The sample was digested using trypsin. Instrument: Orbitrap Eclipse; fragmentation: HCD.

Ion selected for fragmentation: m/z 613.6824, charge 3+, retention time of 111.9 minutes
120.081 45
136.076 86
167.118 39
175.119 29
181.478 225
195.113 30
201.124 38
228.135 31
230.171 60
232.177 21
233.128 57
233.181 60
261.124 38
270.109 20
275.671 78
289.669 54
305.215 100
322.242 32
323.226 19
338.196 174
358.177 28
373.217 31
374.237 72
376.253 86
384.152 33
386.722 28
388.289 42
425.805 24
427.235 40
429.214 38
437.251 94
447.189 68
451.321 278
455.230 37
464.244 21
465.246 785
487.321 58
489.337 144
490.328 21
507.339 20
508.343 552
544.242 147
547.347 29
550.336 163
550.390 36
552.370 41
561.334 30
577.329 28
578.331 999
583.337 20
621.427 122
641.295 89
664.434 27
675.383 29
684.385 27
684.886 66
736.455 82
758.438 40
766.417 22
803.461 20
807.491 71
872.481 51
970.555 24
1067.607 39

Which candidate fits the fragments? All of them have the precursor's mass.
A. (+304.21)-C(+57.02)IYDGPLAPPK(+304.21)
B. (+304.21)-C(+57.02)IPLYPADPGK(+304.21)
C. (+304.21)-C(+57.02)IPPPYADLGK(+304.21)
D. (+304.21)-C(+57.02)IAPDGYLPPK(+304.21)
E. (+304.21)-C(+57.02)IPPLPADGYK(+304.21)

C, (+304.21)-C(+57.02)IPPPYADLGK(+304.21).

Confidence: high, 99%
Annotated peaks:
451.321 y(1)
508.343 y(2)
621.427 y(3)
736.455 y(4)
807.491 y(5)
970.555 y(6)
1067.607 y(7)
465.246 b(1)
578.331 b(2)
675.383 b(3)
437.251 a(1)
550.336 a(2)
167.118 int PP-CO
195.113 int PP
233.128 int PY-CO
261.124 int PY
358.177 int PPY
429.214 int PPYA
447.189 int PYAD
455.230 int PPPY
544.242 int PPYAD
641.295 int PPPYAD
136.076 immonium Y
305.215 tag ion